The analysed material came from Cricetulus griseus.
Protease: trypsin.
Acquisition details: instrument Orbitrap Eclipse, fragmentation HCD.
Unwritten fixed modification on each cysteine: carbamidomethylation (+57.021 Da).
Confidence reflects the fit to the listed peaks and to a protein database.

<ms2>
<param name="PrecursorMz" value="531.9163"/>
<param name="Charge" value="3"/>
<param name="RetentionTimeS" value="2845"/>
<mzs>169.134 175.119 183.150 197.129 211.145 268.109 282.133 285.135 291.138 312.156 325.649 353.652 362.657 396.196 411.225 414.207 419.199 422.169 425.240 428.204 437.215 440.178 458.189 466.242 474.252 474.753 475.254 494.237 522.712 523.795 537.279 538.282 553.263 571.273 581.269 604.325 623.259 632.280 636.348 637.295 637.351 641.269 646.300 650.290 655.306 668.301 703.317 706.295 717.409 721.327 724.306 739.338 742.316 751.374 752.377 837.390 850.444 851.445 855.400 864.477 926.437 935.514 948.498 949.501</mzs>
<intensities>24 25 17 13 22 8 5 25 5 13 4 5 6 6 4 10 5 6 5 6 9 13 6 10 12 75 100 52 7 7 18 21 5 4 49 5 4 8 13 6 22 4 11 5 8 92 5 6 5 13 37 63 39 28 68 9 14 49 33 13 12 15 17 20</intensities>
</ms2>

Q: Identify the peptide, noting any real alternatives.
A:
1. FHPN(deam)GSTLASSGFDR	high, 90%

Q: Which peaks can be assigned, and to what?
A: 175.119 y1; 282.133 y5-H2O²⁺; 285.135 b2; 291.138 y5²⁺; 325.649 y6-H2O²⁺; 362.657 b7-H2O²⁺; 428.204 b8²⁺; 437.215 y3; 458.189 int PN(deam)GST; 494.237 y4; 571.273 int PN(deam)GSTL; 581.269 y5; 623.259 b6-H2O; 641.269 b6; 646.300 y13-H2O²⁺; 650.290 y6-H2O; 655.306 y13²⁺; 668.301 y6; 721.327 y7-H2O; 724.306 b7-H2O; 739.338 y7; 742.316 b7; 837.390 b8-H2O; 855.400 b8; 926.437 b9

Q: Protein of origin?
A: U5 small nuclear ribonucleoprotein 40 kDa protein (Snrnp40, A0A8C2LIM2), residues 75 to 89.

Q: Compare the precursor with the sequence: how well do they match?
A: Referenced to the computed m/z of 531.9146, the error is +3.2 ppm.